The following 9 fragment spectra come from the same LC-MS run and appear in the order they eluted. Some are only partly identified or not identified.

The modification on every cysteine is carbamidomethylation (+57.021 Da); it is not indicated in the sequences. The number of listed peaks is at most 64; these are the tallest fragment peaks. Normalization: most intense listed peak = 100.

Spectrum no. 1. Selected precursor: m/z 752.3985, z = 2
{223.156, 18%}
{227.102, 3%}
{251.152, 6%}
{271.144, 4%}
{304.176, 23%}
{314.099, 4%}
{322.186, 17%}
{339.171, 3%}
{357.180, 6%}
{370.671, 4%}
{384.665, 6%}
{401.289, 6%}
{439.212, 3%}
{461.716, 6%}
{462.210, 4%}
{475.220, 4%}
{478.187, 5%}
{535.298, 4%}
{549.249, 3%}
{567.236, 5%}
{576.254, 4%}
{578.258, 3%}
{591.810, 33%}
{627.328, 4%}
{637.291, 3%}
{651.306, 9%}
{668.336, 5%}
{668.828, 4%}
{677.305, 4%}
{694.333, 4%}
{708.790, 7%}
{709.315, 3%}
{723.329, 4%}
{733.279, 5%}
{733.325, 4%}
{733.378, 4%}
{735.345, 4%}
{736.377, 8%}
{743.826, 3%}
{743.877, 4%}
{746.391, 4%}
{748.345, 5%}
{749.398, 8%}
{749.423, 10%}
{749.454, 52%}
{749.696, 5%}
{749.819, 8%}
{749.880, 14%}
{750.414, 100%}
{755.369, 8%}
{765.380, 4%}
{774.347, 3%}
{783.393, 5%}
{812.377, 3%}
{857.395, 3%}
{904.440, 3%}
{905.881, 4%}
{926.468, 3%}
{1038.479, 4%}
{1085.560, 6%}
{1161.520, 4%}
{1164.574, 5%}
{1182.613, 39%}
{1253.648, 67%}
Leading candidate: HIAPPNEEASGLLR
Confidence in the match: 90%
Marked peaks: a2+ = 223.156; b2+ = 251.152; b3-H2O+ = 304.176; b3+ = 322.186; y3+ = 401.289; y11++ = 591.810; y12++ = 627.328; y10+ = 1085.560; y11+ = 1182.613; y12+ = 1253.648

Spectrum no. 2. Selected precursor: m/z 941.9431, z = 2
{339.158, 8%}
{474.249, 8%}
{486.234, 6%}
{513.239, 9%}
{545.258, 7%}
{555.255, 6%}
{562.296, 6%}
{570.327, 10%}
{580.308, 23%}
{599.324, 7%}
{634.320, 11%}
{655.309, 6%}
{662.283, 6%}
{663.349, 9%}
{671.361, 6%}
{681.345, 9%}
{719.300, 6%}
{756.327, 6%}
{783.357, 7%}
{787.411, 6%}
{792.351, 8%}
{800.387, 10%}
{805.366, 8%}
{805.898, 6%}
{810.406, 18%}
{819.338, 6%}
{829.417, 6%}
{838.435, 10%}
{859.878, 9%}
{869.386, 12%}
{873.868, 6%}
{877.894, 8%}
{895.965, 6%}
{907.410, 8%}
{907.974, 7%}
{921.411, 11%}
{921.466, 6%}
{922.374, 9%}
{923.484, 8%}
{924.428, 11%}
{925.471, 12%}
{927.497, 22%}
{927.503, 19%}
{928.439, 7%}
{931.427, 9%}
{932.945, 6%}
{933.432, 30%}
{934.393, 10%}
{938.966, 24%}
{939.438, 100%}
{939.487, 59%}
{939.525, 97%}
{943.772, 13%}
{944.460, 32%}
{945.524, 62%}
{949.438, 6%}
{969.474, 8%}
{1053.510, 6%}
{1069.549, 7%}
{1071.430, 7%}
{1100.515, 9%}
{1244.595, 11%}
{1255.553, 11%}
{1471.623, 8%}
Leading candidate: GGIALSEALEHCTHMEK
Confidence in the match: 60%
Marked peaks: b8-H2O+ = 681.345; b16-H2O++ = 859.878; b10-H2O+ = 923.484; parent-H2O++ = 932.945; parent-NH3++ = 933.432; y8+ = 1071.430; y10+ = 1255.553; y12+ = 1471.623

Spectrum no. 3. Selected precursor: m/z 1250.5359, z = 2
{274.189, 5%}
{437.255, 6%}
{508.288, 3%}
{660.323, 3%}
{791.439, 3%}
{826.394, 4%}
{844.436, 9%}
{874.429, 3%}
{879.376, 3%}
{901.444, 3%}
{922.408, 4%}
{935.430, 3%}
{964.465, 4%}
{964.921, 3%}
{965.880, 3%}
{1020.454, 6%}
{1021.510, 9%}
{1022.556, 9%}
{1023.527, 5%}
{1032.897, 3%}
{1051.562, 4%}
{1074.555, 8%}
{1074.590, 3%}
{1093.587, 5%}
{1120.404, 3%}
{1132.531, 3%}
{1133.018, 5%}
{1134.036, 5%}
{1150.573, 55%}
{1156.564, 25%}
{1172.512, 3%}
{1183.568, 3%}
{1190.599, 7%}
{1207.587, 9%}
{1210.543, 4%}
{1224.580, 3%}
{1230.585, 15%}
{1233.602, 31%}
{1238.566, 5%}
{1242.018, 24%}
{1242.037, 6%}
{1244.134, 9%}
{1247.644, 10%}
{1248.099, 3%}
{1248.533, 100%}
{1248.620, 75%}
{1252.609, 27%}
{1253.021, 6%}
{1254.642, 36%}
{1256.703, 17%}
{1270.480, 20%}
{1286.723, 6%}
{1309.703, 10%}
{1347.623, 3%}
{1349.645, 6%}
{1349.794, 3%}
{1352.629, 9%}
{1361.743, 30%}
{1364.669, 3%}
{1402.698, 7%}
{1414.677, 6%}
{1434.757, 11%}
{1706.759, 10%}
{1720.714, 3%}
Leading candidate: GTSYSESNNNTDPNSGGYFAYVR
Confidence in the match: 60%
Marked peaks: y2+ = 274.189; y3+ = 437.255; y4+ = 508.288; y11+ = 1230.585; parent-NH3++ = 1242.018; b12+ = 1270.480

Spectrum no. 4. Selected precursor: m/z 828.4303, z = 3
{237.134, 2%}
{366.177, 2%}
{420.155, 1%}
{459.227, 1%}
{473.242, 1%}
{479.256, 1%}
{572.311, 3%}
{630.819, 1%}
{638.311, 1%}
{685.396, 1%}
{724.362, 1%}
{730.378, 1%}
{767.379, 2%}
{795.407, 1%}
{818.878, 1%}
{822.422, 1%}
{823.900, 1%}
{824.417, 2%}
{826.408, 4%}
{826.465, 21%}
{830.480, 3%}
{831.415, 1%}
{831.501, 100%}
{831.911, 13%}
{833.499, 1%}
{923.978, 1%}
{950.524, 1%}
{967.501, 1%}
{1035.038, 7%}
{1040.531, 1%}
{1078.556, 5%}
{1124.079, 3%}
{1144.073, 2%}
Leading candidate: VHELASSLISPSSFISHTTSTPGK
Confidence in the match: 90%
Marked peaks: b2+ = 237.134; b3+ = 366.177; b4+ = 479.256; b7+ = 724.362; y15++ = 767.379; y23+++ = 795.407; parent-H2O+++ = 822.422; y18++ = 923.978; b9+ = 950.524; y19++ = 967.501; y22++ = 1124.079

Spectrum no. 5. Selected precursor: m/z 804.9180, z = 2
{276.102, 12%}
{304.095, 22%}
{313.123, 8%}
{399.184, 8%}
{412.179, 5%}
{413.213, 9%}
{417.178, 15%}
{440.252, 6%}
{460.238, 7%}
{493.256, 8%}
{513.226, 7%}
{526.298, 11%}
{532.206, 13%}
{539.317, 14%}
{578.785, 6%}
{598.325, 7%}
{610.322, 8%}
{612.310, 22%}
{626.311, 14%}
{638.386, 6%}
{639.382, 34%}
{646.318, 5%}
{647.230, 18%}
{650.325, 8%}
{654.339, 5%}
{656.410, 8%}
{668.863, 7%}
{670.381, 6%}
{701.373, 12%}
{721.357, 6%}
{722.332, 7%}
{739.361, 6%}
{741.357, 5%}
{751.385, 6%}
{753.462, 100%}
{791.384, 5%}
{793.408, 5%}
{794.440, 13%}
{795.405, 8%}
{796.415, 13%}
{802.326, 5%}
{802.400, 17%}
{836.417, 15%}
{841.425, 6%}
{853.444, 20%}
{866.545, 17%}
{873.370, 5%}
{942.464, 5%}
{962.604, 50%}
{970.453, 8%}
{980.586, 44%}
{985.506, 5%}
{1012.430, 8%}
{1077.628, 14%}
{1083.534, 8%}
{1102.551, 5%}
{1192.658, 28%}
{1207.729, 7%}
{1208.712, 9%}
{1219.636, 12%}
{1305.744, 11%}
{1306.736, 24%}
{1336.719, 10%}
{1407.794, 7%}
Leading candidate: CELEDPLILIHEK
Confidence in the match: 90%
Marked peaks: y3+ = 413.213; y4+ = 526.298; b4+ = 532.206; y9++ = 539.317; y5+ = 639.382; b5+ = 647.230; a8+ = 942.464; y8+ = 962.604; b8+ = 970.453; y9+ = 1077.628; b9+ = 1083.534

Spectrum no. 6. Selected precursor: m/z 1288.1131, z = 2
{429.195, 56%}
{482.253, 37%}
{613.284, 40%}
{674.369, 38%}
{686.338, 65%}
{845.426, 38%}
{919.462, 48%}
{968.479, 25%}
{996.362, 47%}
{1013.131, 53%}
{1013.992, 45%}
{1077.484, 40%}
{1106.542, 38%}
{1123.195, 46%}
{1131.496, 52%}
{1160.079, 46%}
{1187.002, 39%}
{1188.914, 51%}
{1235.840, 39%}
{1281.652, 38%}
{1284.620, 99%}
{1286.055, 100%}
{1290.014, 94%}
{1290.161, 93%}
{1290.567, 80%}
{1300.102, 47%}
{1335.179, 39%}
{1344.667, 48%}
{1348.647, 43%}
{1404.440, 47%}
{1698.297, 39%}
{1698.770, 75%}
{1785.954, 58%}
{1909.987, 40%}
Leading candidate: EASALRDELDMLQEENENVLEK
Confidence in the match: 60%
Marked peaks: y7+ = 845.426; b9-NH3+ = 968.479; b12+ = 1344.667

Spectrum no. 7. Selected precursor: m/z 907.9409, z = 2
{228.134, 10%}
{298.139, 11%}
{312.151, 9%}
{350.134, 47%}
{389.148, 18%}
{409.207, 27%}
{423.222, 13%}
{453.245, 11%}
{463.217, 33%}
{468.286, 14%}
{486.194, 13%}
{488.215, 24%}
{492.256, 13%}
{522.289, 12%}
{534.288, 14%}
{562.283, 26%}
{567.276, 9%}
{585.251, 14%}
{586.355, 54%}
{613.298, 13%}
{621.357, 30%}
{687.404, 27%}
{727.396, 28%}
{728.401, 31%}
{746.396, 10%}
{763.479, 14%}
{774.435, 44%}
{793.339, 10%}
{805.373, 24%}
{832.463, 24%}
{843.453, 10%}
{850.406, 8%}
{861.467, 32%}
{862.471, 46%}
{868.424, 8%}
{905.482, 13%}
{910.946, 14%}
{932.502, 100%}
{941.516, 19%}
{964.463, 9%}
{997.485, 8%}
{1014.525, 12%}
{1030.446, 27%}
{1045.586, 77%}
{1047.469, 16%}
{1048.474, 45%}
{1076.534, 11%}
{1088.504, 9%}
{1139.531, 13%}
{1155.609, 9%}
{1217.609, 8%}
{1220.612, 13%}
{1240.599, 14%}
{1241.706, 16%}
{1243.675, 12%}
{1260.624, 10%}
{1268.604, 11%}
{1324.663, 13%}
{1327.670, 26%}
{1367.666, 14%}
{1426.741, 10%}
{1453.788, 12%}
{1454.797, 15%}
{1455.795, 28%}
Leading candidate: DCLVDGDVSSLWHIAK
Confidence in the match: 90%
Marked peaks: b3+ = 389.148; y4+ = 468.286; b4+ = 488.215; y8+ = 941.516; y10+ = 1155.609; y12+ = 1327.670

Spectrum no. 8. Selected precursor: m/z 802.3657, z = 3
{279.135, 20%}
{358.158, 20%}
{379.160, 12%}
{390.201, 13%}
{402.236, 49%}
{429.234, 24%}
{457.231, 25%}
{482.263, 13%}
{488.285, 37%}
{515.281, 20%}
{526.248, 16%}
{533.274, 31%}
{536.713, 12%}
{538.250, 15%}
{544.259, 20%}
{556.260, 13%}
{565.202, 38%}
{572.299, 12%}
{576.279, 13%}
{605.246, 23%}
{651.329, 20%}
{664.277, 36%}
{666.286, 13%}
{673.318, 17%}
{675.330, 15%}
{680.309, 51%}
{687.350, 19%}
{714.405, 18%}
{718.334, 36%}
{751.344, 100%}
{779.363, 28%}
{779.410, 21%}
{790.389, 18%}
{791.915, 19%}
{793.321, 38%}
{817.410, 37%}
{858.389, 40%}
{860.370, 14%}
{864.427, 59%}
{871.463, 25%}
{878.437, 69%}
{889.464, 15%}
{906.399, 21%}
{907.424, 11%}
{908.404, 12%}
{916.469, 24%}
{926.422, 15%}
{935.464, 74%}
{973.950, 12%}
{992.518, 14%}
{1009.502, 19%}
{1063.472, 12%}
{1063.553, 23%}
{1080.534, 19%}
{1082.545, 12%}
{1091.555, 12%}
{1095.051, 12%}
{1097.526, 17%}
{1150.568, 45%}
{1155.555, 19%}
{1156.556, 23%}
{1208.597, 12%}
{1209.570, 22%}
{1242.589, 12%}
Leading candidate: ACDAFVELADASGYALAM[+15.9949]MPSAK
Confidence in the match: 95%
Marked peaks: int. ASGY = 379.160; y4+ = 402.236; y5+ = 533.274; b5+ = 565.202; b6+ = 664.277; y6+ = 680.309; y7-CH4SO+ = 687.350; y7+ = 751.344; b7+ = 793.321; y8+ = 864.427; y9-CH4SO+ = 871.463; b8+ = 906.399; y9+ = 935.464; y10-H2O+ = 1080.534; y11-CH4SO+ = 1091.555; y11+ = 1155.555; y11+ 13C = 1156.556; y12+ = 1242.589

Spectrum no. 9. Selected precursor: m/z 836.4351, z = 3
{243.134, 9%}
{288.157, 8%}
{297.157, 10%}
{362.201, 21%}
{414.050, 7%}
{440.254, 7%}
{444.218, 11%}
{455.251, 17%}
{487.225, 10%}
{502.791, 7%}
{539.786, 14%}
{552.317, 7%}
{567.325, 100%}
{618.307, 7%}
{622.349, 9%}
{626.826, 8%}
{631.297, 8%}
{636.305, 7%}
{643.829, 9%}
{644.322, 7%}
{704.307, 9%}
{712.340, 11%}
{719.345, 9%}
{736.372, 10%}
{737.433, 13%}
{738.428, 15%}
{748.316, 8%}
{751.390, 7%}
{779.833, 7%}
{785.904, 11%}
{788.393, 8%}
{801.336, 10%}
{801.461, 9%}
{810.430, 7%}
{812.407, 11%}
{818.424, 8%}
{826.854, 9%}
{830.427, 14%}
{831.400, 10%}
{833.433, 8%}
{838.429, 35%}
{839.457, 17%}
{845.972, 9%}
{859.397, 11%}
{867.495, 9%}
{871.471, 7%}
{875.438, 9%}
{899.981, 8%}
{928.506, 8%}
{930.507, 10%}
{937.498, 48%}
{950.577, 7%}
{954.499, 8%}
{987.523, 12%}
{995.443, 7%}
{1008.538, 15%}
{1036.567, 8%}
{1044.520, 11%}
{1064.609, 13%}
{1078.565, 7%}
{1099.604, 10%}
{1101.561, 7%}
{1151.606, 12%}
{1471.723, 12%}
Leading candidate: SVTSEEALNILEANVVSEFLSQK
Confidence in the match: 90%
Marked peaks: b3+ = 288.157; y3+ = 362.201; y5+ = 622.349; b7+ = 704.307; y6+ = 751.390; parent-H2O+++ = 830.427; y7+ = 838.429; y8+ = 937.498; y9+ = 1036.567; b10+ = 1044.520; y20-H2O++ = 1101.561; b14+ = 1471.723

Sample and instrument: Biological source: Arabidopsis thaliana. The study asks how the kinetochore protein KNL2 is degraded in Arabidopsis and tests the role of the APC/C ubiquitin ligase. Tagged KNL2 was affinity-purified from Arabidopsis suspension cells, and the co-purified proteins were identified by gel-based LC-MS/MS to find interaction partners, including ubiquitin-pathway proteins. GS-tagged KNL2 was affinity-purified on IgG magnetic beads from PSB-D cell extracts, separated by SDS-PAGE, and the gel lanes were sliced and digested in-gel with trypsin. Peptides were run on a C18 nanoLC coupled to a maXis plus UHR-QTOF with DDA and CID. Sample details: extract: IgG bead affinity purification, in-gel tryptic digest. The sample was digested using trypsin. The instrument used was maXis.